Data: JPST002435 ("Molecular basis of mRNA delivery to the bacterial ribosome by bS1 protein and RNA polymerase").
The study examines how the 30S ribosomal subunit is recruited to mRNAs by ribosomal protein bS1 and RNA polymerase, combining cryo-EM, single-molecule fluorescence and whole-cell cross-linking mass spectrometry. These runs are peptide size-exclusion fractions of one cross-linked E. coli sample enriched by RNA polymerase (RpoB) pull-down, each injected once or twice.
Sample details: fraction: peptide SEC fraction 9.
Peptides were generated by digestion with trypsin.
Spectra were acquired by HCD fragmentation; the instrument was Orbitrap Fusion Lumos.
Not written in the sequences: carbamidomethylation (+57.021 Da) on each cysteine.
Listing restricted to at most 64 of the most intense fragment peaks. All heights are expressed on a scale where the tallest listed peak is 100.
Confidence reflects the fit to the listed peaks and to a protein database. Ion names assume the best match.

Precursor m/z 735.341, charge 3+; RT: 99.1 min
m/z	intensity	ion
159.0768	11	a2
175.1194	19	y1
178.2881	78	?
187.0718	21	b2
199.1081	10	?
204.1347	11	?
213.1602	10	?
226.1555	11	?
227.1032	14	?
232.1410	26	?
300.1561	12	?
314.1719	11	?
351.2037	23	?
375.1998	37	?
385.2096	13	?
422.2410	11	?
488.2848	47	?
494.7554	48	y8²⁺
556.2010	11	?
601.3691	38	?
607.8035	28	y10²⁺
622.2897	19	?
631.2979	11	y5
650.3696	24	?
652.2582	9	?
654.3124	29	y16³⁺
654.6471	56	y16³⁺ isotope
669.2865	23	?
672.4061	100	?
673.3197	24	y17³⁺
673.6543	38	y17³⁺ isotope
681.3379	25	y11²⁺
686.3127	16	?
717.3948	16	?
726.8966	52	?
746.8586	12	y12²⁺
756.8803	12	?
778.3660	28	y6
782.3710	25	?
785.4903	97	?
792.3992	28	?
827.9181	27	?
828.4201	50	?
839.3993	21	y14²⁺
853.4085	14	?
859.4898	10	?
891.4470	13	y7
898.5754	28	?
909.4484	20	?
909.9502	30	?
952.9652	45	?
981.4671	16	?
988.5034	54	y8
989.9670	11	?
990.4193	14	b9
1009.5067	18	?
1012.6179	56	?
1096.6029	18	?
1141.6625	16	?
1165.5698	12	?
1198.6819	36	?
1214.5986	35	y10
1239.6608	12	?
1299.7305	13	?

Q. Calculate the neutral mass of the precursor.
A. 2203.001 Da, the result of (m/z minus 1.00728) times 3.

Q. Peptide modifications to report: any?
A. None.

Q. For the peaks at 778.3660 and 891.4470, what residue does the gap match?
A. The residue mass of leucine or isoleucine (L/I) is 113.0841, which matches the gap of 113.0810.

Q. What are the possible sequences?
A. DAGPWGQMFPEPLFDGHFR
Posterior probability: 99%
Could also be: none in contention